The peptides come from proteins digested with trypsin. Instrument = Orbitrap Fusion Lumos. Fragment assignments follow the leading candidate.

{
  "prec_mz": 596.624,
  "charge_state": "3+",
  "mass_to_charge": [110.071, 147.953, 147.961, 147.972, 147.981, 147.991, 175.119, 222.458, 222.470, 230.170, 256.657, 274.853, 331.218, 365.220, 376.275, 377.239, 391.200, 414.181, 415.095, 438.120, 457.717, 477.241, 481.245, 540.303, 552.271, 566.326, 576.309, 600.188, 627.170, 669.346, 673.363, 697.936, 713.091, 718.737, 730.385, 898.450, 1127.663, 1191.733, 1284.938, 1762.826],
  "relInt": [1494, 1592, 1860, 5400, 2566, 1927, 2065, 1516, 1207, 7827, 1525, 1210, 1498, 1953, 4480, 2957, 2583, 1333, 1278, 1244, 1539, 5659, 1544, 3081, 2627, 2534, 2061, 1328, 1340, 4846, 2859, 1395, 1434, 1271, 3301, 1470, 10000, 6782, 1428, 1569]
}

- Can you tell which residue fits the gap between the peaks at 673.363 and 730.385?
  Delta = 57.022; match: glycine (G) (residue mass 57.021).

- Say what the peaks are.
  175.119: y1 +R | 477.241: y5 | 576.309: y6 +V | 673.363: y7 +P | 730.385: y8 +G | 377.239: b1 +[TMT6plex]-F | 540.303: b2 +Y | 669.346: b3 +E | 230.170: cleaved tag

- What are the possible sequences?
  [TMT6plex]-FYEQM[Oxidation]NGPVAGSSR
Reliability: 99%

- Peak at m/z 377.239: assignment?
  The ion observed at m/z 377.239 is b1. It represents the first residue (F), charge 1+.